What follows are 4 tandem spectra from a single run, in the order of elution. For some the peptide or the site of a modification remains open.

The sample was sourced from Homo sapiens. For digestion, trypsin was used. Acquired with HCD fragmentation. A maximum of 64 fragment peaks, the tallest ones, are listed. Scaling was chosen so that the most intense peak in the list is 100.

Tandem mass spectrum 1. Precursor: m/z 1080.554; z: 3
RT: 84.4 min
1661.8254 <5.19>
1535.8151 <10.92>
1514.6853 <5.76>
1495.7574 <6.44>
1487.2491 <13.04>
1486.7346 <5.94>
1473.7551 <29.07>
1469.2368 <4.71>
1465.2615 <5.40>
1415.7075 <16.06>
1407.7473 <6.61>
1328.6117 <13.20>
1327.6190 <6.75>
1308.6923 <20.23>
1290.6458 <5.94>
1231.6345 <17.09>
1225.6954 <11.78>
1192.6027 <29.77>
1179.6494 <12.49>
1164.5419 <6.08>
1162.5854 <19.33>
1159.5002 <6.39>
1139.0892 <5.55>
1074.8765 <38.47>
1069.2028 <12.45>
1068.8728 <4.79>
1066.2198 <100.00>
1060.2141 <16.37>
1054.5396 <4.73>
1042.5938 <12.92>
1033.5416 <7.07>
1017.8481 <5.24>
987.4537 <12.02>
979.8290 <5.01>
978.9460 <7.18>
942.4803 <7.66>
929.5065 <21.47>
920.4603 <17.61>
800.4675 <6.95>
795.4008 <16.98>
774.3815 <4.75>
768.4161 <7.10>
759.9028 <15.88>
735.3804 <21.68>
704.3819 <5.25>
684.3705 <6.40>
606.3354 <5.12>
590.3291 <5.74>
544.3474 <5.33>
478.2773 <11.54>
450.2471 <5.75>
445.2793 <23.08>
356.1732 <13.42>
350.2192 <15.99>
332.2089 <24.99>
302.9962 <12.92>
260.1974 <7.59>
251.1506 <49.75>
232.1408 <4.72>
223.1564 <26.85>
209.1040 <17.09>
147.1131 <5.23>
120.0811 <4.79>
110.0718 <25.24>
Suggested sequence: HLVQQEGQLEQQ(+0.98)ERQVEHLEQQVGQLK - toss-up, 45%; HLVQQEGQLEQQER(+0.98)QVEHLEQQVGQLK - long shot, 30%; HLVQQEGQLEQQERQ(+0.98)VEHLEQQVGQLK - long shot, 10%; HLVQQEGQLEQQERQVEHLEQQVGQLK with an M+1 precursor - long shot, 5%
Measured neutral mass: 3238.640 Da
Fragment assignments under the best match:
m/z 147.11: y1
m/z 260.20: y2
m/z 445.28: y4
m/z 544.35: y5
m/z 800.47: y7
m/z 929.51: y8
m/z 1042.59: y9
m/z 1179.65: y10
m/z 590.33: y10^2
m/z 1308.69: y11
m/z 704.38: y12^2
m/z 1535.82: y13
m/z 768.42: y13^2
m/z 251.15: b2
m/z 350.22: b3
m/z 478.28: b4
m/z 606.34: b5
m/z 735.38: b6
m/z 920.46: b8
m/z 1033.54: b9
m/z 1162.59: b10
m/z 1290.65: b11
m/z 759.90: y13-NH3^2
m/z 1486.73: y25-NH3^2
m/z 332.21: b3-H2O
m/z 223.16: a2
m/z 1074.88: p-NH3^3
m/z 110.07: imm(H)
m/z 1487.25: y25-NH3^2 isotope

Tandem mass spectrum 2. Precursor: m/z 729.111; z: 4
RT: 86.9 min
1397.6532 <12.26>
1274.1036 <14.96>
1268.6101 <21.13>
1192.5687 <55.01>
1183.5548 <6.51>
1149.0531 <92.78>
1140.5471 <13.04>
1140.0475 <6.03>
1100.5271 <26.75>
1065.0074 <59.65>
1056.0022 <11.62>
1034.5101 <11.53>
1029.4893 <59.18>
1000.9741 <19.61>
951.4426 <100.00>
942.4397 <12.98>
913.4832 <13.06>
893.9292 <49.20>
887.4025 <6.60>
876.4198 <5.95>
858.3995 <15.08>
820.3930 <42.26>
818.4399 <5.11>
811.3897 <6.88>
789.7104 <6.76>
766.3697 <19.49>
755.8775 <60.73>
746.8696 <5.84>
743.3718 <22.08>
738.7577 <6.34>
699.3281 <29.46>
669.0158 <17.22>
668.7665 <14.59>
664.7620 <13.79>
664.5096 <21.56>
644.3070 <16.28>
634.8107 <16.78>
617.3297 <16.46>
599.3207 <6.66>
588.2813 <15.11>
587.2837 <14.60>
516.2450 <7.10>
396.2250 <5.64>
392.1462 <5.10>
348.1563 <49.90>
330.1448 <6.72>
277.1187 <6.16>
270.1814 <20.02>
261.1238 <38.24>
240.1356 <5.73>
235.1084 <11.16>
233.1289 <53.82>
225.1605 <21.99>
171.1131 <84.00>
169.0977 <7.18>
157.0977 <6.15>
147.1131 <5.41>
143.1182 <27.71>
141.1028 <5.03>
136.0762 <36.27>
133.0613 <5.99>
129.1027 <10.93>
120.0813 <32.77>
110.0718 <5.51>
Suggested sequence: VAVPYSPAAGVDFELESFSERKEEEK - near certain, 99%
Calculated monoisotopic mass: 2912.4080 Da | Bond coverage: 18 of 25 | Measured neutral mass: 2912.415 Da | Order not shown by the fragments: V1-A2, S17-F18, S19-E20, R21-E25
Fragment assignments:
m/z 147.11: y1
m/z 818.44: y6
m/z 1034.51: y8
m/z 1268.61: y10
m/z 634.81: y10^2
m/z 1397.65: y11
m/z 699.33: y11^2
m/z 755.88: y12^2
m/z 820.39: y13^2
m/z 893.93: y14^2
m/z 951.44: y15^2
m/z 1000.97: y16^2
m/z 1029.49: y17^2
m/z 1065.01: y18^2
m/z 1100.53: y19^2
m/z 1149.05: y20^2
m/z 766.37: y20^3
m/z 1192.57: y21^2
m/z 1274.10: y22^2
m/z 171.11: b2
m/z 270.18: b3
m/z 617.33: b6
m/z 913.48: b10
m/z 129.10: y1-H2O
m/z 746.87: y12-H2O^2
m/z 811.39: y13-H2O^2
m/z 942.44: y15-H2O^2
m/z 1056.00: y18-H2O^2
m/z 1140.05: y20-H2O^2
m/z 1140.55: y20-NH3^2
m/z 1183.55: y21-H2O^2
m/z 599.32: b6-H2O
m/z 143.12: a2
m/z 141.10: int(PA-CO)
m/z 157.10: int(GV)
m/z 169.10: int(PA)
m/z 233.13: int(PY-CO)
m/z 235.11: int(SF)
m/z 240.14: int(PAA)
m/z 261.12: int(PY)
m/z 277.12: int(FE)
m/z 330.14: int(PYS-H2O)
m/z 348.16: int(PYS)
m/z 392.15: int(DFE)
m/z 396.23: int(PAAGV)
m/z 516.25: int(PYSPA)
m/z 587.28: int(PYSPAA)
m/z 120.08: imm(F)
m/z 136.08: imm(Y)

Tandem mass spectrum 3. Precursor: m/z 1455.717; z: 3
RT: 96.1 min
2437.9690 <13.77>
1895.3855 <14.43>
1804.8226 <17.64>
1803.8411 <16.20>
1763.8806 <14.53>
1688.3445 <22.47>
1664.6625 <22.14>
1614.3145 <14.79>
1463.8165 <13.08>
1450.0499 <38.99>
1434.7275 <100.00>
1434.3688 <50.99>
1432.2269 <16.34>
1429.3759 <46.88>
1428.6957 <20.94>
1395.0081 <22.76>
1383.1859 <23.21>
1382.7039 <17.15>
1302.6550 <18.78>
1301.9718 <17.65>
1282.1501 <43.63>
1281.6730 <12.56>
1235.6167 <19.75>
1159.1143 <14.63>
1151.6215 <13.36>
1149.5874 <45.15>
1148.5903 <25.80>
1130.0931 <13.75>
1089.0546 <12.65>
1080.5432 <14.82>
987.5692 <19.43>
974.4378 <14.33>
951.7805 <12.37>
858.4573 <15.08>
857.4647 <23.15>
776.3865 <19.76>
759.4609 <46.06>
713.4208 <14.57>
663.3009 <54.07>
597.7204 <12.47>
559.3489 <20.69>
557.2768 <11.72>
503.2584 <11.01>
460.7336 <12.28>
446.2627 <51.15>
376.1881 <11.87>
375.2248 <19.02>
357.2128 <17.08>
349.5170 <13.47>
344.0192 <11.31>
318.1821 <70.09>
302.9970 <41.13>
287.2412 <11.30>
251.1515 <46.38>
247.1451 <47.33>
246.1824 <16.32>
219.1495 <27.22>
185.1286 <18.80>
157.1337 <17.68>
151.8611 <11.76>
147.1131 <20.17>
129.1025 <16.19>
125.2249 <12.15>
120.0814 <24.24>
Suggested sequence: ALYDAELSQM(+15.99)QTHISDTSVVLSMDNNRNLDLDSIIAEVK - likely, 80%; ALYDAELSQMQTHISDTSVVLSM(+15.99)DNNRNLDLDSIIAEVK - long shot, 10%
Same sequence; the site is what is uncertain.
Measured neutral mass: 4364.129 Da
Fragment assignments under the best match:
m/z 147.11: y1
m/z 246.18: y2
m/z 375.22: y3
m/z 446.26: y4
m/z 559.35: y5
m/z 759.46: y7
m/z 987.57: y9
m/z 857.46: y15^2
m/z 1080.54: y19^2
m/z 1130.09: y20^2
m/z 1614.31: y29^2
m/z 185.13: b2
m/z 663.30: b6
m/z 776.39: b7
m/z 1803.84: b32^2
m/z 129.10: y1-H2O
m/z 357.21: y3-H2O
m/z 974.44: b9-NH3
m/z 1895.39: b34-NH3^2
m/z 157.13: a2
m/z 1450.05: p-NH3^3

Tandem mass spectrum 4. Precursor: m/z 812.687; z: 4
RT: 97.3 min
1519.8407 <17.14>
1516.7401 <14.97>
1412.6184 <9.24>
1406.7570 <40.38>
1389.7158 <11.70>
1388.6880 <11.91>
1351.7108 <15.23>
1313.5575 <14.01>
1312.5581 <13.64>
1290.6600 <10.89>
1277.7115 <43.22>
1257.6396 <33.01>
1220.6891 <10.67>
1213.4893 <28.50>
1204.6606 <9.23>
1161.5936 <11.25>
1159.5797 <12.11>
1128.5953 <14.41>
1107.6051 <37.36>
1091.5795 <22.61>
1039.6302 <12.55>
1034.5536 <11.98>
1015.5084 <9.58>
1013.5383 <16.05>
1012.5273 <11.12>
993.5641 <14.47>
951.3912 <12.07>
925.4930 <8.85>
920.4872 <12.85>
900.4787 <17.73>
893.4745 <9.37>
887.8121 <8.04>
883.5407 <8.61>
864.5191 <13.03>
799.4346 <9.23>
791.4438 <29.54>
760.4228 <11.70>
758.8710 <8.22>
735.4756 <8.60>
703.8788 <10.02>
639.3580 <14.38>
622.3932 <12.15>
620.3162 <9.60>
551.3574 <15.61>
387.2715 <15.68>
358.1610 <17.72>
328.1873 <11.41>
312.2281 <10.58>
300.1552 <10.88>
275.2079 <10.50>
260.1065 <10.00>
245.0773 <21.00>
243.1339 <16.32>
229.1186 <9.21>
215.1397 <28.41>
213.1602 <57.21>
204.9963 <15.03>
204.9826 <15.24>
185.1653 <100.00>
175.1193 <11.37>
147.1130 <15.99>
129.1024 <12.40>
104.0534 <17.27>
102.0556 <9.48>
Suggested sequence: VLDELTLARTDLEMQIEGLNEELAYLKK - near certain, 99%
Calculated monoisotopic mass: 3246.7057 Da | Bond coverage: 15 of 27 | Measured neutral mass: 3246.719 Da | Order not shown by the fragments: V1-L2, E4-L5, T6-Q15, Y25-L26
Fragment assignments:
m/z 147.11: y1
m/z 275.21: y2
m/z 551.36: y4
m/z 622.39: y5
m/z 735.48: y6
m/z 864.52: y7
m/z 993.56: y8
m/z 1107.61: y9
m/z 1220.69: y10
m/z 1277.71: y11
m/z 639.36: y11^2
m/z 1406.76: y12
m/z 703.88: y12^2
m/z 1519.84: y13
m/z 760.42: y13^2
m/z 893.47: y23^3
m/z 1012.53: y26^3
m/z 213.16: b2
m/z 328.19: b3
m/z 129.10: y1-H2O
m/z 1389.72: y12-NH3
m/z 185.17: a2
m/z 215.14: int(LT)
m/z 229.12: int(LD)
m/z 243.13: int(EL)
m/z 245.08: int(DE)
m/z 260.11: int(MQ)
m/z 300.16: int(IEG)
m/z 358.16: int(LDE)
m/z 102.06: imm(E)
m/z 104.05: imm(M)